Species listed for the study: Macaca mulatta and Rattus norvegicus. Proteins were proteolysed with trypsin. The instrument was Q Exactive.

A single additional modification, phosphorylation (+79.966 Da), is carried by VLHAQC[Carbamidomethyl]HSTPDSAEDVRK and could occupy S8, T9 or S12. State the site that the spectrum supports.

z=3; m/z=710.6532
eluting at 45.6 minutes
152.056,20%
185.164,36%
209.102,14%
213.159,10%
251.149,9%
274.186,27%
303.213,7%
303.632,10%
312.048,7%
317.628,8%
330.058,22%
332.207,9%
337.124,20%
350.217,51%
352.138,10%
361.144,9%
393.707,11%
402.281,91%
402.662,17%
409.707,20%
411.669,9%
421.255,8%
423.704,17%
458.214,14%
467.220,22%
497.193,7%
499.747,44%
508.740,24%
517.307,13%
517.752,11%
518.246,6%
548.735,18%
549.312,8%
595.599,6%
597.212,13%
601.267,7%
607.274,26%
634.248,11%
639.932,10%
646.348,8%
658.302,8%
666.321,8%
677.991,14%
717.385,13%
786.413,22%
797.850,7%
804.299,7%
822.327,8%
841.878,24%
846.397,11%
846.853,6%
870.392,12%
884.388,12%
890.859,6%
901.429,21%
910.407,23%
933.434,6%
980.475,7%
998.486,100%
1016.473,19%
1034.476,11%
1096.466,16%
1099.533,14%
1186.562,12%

The site is S12, and the peptide is written VLHAQC[Carbamidomethyl]HSTPDS[Phospho]AEDVRK. Modification at S12 explains y(9)++ at 548.735, y(7)+ at 884.388 and y(9)+ at 1096.466; modification at T9 does not. A fit to b(8)++ at 467.220, y(9)++ at 548.735 and y(9)+ at 1096.466 is obtained with S12 and not with S8.

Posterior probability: 0.99
Identified fragments:
mz,ion
185.16,a(2)+
209.10,int HA
213.16,b(2)+
251.15,int LH
303.21,y(2)+
332.21,b(3)-H2O+
350.22,b(3)+
393.71,y(7)-H3PO4++
402.28,y(3)+
421.26,b(4)+
423.70,b(7)++
458.21,b(8)-H2O++
467.22,b(8)++
497.19,int HAQC[Carbamidomethyl]
499.75,y(9)-H3PO4++
508.74,b(9)-H2O++
517.31,y(4)+
548.74,y(9)++
549.31,b(5)+
639.93,y(16)+++
646.35,y(5)+
677.99,prec-H3PO4+++
717.39,y(6)+
786.41,y(7)-H3PO4+
841.88,y(15)-H3PO4++
846.40,b(7)+
884.39,y(7)+
890.86,y(15)++
901.43,y(8)-H3PO4+
910.41,y(16)-H3PO4++
933.43,b(8)+
998.49,y(9)-H3PO4+
1016.47,b(9)-H2O+
1034.48,b(9)+
1096.47,y(9)+
1099.53,y(10)-H3PO4+
1186.56,y(11)-H3PO4+